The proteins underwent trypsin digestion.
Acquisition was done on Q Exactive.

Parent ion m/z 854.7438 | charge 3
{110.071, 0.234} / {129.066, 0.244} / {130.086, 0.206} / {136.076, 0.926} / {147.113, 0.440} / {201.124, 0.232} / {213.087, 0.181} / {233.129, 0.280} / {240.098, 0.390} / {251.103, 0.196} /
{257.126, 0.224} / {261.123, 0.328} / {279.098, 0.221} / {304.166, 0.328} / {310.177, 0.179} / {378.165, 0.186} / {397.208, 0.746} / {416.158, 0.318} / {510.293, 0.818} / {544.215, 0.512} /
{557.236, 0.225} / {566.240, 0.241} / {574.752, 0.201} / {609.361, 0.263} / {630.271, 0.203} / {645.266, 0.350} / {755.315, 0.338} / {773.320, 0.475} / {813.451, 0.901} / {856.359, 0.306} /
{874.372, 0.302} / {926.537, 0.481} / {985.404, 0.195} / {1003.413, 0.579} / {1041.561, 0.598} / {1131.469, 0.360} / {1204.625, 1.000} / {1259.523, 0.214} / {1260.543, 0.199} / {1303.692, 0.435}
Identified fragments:
* 110.071 = imm(H)
* 130.086 = y1-17
* 136.076 = imm(Y)
* 147.113 = y1
* 201.124 = int LS
* 251.103 = a2
* 257.126 = int QQ
* 279.098 = b2
* 304.166 = int GFV
* 310.177 = y2
* 378.165 = int VYD
* 397.208 = y3
* 416.158 = b3
* 510.293 = y4
* 544.215 = b4
* 557.236 = b9-18^2+
* 566.240 = b9^2+
* 609.361 = y5
* 630.271 = b10^2+
* 645.266 = b5
* 755.315 = b6-18
* 773.320 = b6
* 813.451 = y7
* 856.359 = b7-18
* 874.372 = b7
* 926.537 = y8
* 985.404 = b8-18
* 1003.413 = b8
* 1041.561 = y9
* 1131.469 = b9
* 1204.625 = y10
* 1259.523 = b10
* 1303.692 = y11
Hits:
* YDHQTQTEQQVYDIGFVLSYK - 99%
Error: +0.8 ppm | Share of listed intensity explained: 88% | Backbone bonds with an ion: 18 of 20 | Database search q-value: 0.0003 | Neutral mass: 2561.210 Da